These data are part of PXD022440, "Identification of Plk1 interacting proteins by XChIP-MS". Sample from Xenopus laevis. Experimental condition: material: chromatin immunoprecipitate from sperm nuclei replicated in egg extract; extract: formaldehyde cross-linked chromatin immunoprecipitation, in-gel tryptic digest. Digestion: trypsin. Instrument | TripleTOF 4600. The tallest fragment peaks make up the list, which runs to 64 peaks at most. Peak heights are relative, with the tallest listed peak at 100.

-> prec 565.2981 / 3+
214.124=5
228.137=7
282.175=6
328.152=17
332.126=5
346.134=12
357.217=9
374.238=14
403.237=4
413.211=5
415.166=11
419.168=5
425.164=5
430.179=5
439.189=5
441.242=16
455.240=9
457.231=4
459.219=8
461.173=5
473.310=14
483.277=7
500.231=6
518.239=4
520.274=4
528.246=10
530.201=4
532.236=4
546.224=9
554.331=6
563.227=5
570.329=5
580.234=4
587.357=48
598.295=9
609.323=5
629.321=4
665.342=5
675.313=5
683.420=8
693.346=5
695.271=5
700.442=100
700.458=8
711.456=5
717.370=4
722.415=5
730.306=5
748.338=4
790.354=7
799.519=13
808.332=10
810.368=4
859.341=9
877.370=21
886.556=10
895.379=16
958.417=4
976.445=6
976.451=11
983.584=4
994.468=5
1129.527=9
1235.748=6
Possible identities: {"LSEESFDSVLNVNLK": "90%"}
Formula: C74H120N18O27
Theoretical neutral mass: 1692.8570 Da
Bonds covered: 7 of 14
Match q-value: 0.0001
Protein: (3R)-3-hydroxyacyl-CoA dehydrogenase (XELAEV_18042414mg, A0A974C408)
Protein positions: 108-122
Organism: Xenopus laevis
Observed mass: 1692.872 Da
Residues whose order the peaks leave open: L1-E4, S5-D7, N13-K15
Ions assigned:
374.238: y3
473.310: y4
587.357: y5
700.442: y6
799.519: y7
886.556: y8
459.219: b4
808.332: b7
895.379: b8
357.217: y3-NH3
570.329: y5-NH3
683.420: y6-NH3
609.323: y11-H2O++
528.246: b5-H2O
675.313: b6-H2O
877.370: b8-H2O
976.445: b9-H2O
228.137: int(LN)